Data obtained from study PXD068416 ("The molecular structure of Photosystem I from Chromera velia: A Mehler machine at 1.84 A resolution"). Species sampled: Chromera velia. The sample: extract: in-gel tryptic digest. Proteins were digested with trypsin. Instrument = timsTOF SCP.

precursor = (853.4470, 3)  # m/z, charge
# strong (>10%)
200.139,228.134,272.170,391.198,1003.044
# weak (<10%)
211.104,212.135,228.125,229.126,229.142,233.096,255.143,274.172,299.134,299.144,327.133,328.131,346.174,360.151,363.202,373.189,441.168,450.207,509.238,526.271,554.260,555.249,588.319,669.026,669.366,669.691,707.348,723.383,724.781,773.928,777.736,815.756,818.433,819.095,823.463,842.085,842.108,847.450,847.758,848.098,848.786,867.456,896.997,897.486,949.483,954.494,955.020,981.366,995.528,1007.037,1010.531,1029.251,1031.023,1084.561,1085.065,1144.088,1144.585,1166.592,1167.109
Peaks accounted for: 272.17: y2 | 995.53: y8 | 773.93: y12^2+ | 823.46: y13^2+ | 897.00: y14^2+ | 954.49: y15^2+ | 1003.04: y16^2+ | 1084.56: y17^2+ | 723.38: y17^3+ | 777.74: y18^3+ | 228.13: b2 | 391.20: b3 | 554.26: b4 | 1144.09: b18^2+ | 255.14: y2-NH3 | 526.27: y4-NH3 | 211.10: b2-NH3 | 373.19: b3-H2O | 200.14: a2 | 363.20: a3 | 847.45: prec-H2O^3+ | 847.76: prec-NH3^3+ | 327.13: internal-YY | 848.10: prec-NH3^3+ 13C | 1085.07: y17^2+ 13C
Putative IDs:
- NIYYPDFVKLFYPLNQRDPR: highly likely, 90%
PTMs: none
Chemical formula: C122H176N30O31
Calculated mass: 2557.3118 Da
Matched intensity: 71%
Source protein: photosystem I (psaB, D9IXI4)
Stretches of unproven order: N1-I2, K9-Y12, P13-D18, P19-R20